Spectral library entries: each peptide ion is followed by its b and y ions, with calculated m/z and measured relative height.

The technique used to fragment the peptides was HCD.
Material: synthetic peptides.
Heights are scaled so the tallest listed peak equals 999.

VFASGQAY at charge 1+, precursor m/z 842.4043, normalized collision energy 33
182.08 | 330 = y1
247.14 | 999 = b2
253.12 | 140 = y2
318.18 | 609 = b3
381.18 | 90 = y3
405.21 | 170 = b4
438.20 | 70 = y4
462.23 | 90 = b5
525.23 | 40 = y5
590.29 | 240 = b6
596.27 | 70 = y6
661.33 | 210 = b7

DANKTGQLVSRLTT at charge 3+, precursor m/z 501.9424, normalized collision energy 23
120.07 | 130 = y1
187.07 | 190 = b2
221.11 | 40 = y2
289.17 | 20 = y5^2
301.11 | 20 = b3
338.70 | 180 = y6^2
358.17 | 180 = b7^2
395.25 | 80 = y7^2
414.71 | 250 = b8^2
429.21 | 20 = b4
459.27 | 10 = y8^2
464.25 | 90 = b9^2
507.76 | 20 = b10^2
530.26 | 20 = b5
538.31 | 20 = y10^2
577.33 | 999 = y5
585.81 | 40 = b11^2
587.28 | 30 = b6
602.36 | 80 = y11^2
642.36 | 140 = b12^2
659.38 | 639 = y12^2
676.40 | 599 = y6
692.88 | 180 = b13^2
694.90 | 30 = y13^2
715.34 | 440 = b7
789.48 | 180 = y7
828.42 | 330 = b8

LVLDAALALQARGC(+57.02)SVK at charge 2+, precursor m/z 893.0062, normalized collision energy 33
147.11 | 158 = y1
213.16 | 579 = b2
246.18 | 70 = y2
326.24 | 88 = b3
333.21 | 35 = y3
441.27 | 158 = b4
512.31 | 140 = b5
550.27 | 105 = y5
583.34 | 298 = b6
601.84 | 70 = y11^2
637.36 | 105 = y12^2
672.87 | 298 = y13^2
696.43 | 70 = b7
706.37 | 88 = y6
730.39 | 193 = y14^2
767.47 | 88 = b8
777.40 | 245 = y7
786.93 | 526 = y15^2
836.46 | 105 = y16^2
905.46 | 403 = y8
1018.55 | 631 = y9
1089.58 | 999 = y10
1202.67 | 614 = y11
1235.75 | 35 = b12
1273.70 | 438 = y12
1344.74 | 228 = y13
1459.77 | 263 = y14
1572.85 | 175 = y15
1638.90 | 35 = b16

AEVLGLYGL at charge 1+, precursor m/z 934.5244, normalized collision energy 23
201.09 | 20 = b2
300.16 | 130 = b3
352.19 | 110 = y3
413.24 | 80 = b4
465.27 | 70 = y4
470.26 | 320 = b5
522.29 | 180 = y5
583.34 | 999 = b6
635.38 | 240 = y6
734.44 | 90 = y7
746.41 | 809 = b7
803.43 | 280 = b8

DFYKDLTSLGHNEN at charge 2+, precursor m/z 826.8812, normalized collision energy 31
133.06 | 333 = y1
262.10 | 74 = y2
263.10 | 999 = b2
376.15 | 240 = y3
426.17 | 314 = b3
513.21 | 426 = y4
554.26 | 111 = b4
570.23 | 796 = y5
614.30 | 426 = y11^2
639.31 | 370 = b11^2
669.29 | 647 = b5
683.31 | 314 = y6
695.83 | 259 = y12^2
696.33 | 611 = b12^2
760.85 | 481 = b13^2
769.37 | 92 = y13^2
770.34 | 611 = y7
782.37 | 314 = b6
871.39 | 518 = y8
883.42 | 166 = b7
984.47 | 370 = y9
1099.50 | 629 = y10
1140.56 | 130 = b10
1227.60 | 314 = y11
1277.62 | 166 = b11
1390.66 | 148 = y12

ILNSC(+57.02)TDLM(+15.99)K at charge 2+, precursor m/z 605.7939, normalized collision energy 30
147.11 | 110 = y1
227.18 | 490 = b2
294.15 | 150 = y2
341.22 | 100 = b3
407.23 | 120 = y3
428.25 | 20 = b4
435.69 | 30 = y7^2
492.71 | 40 = y8^2
522.26 | 80 = y4
549.25 | 60 = y9^2
623.31 | 180 = y5
783.34 | 200 = y6
870.37 | 430 = y7
984.41 | 999 = y8
1097.50 | 200 = y9

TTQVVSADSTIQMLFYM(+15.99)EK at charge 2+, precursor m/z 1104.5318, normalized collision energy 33
331.16 | 859 = b3
423.19 | 340 = y3
430.23 | 999 = b4
529.30 | 210 = b5
586.25 | 440 = y4
733.32 | 599 = y5
802.39 | 50 = b8
846.41 | 340 = y6
977.45 | 270 = y7
1105.51 | 250 = y8
1218.59 | 140 = y9
1319.64 | 60 = y10
1406.67 | 140 = y11
1521.70 | 80 = y12
1592.73 | 70 = y13
1679.77 | 160 = y14

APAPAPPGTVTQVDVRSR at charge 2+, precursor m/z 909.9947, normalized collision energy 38
169.10 | 549 = b2
175.12 | 110 = y1
240.13 | 320 = b3
262.15 | 70 = y2
337.19 | 310 = b4
408.22 | 180 = b5
418.25 | 30 = y3
517.32 | 440 = y4
530.30 | 20 = y9^2
609.33 | 20 = y11^2
632.35 | 60 = y5
657.86 | 260 = y12^2
706.39 | 999 = y13^2
741.90 | 80 = y14^2
790.43 | 330 = y15^2
825.95 | 90 = y16^2
859.47 | 20 = b10
874.48 | 70 = y17^2
960.52 | 60 = y8
1059.59 | 20 = y9
1160.64 | 20 = y10
1314.71 | 120 = y12
1411.77 | 130 = y13

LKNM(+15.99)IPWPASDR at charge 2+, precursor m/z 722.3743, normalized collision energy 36
175.12 | 160 = y1
242.19 | 60 = b2
356.23 | 50 = b3
377.18 | 20 = y3
503.26 | 60 = b4
545.27 | 170 = y5
616.35 | 20 = b5
731.35 | 50 = y6
828.40 | 999 = y7
941.48 | 120 = y8
1088.52 | 30 = y9
1202.56 | 50 = y10

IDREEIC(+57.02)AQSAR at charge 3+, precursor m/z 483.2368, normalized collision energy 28
175.12 | 80 = y1
229.12 | 20 = b2
231.13 | 30 = y4^2
246.16 | 60 = y2
266.65 | 40 = y5^2
322.16 | 120 = b5^2
333.19 | 450 = y3
346.66 | 170 = y6^2
378.70 | 60 = b6^2
385.22 | 20 = b3
403.20 | 20 = y7^2
458.71 | 70 = b7^2
461.25 | 659 = y4
494.23 | 30 = b8^2
514.26 | 40 = b4
532.28 | 999 = y5
601.78 | 20 = b10^2
610.30 | 100 = y10^2
643.30 | 859 = b5
667.81 | 340 = y11^2
692.31 | 649 = y6
756.39 | 619 = b6
805.40 | 20 = y7
916.42 | 90 = b7
987.46 | 70 = b8

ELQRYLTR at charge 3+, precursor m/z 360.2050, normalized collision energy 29
175.12 | 494 = y1
276.17 | 999 = y2
354.71 | 987 = y5^2
389.25 | 471 = y3
402.22 | 11 = b6^2
418.74 | 941 = y6^2
475.28 | 218 = y7^2
552.31 | 379 = y4